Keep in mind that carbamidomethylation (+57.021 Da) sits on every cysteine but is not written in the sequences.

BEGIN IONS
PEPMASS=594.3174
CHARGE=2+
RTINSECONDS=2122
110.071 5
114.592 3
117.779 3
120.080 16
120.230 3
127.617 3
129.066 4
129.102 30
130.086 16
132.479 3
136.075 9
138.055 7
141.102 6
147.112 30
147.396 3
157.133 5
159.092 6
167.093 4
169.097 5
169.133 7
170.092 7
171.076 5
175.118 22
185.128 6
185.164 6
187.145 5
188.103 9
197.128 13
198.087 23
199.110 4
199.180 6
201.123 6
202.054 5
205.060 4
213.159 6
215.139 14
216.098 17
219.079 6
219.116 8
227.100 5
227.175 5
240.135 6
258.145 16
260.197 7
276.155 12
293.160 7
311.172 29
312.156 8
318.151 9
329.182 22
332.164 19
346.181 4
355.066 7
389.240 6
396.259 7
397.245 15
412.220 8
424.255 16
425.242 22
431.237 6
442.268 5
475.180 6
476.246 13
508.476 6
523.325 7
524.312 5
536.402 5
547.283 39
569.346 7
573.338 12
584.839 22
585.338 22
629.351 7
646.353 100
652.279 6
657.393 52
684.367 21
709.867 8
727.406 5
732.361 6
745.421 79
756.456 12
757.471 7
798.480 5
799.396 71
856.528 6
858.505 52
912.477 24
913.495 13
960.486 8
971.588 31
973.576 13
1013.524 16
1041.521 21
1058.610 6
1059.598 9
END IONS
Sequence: ARDLLDDLEK
Chance of being right: 99%
Modifications: none | Intensity explained: 21% | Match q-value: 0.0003 | Protein: 26S proteasome regulatory subunit RPN9 (RPN9, Q04062) | Position in protein: 146-155 | Neutral mass: 1186.620 Da | Order not fixed by the main ion series: A1-R2, D3-L5
Peak assignments:
147.112	y1
276.155	y2
389.240	y3
960.486	y8
569.346	b5
684.367	b6
799.396	b7
912.477	b8
1041.521	b9
129.102	y1-H2O
130.086	y1-NH3
258.145	y2-H2O
1013.524	a9
Likely interfering peptide: QSLLVVATAER (2+), giving y1 175.118, b2 216.098, b3 329.182, b4 442.268, y4 476.246, y5 547.283, y6 646.353, y7 745.421, y8 858.505, y9 971.588

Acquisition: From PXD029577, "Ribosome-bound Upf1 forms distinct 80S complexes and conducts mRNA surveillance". Species sampled: Saccharomyces cerevisiae. Experimental condition: method: Orbitrap Fusion Lumos, C-terminal FLAG tag dataset. Protease: trypsin.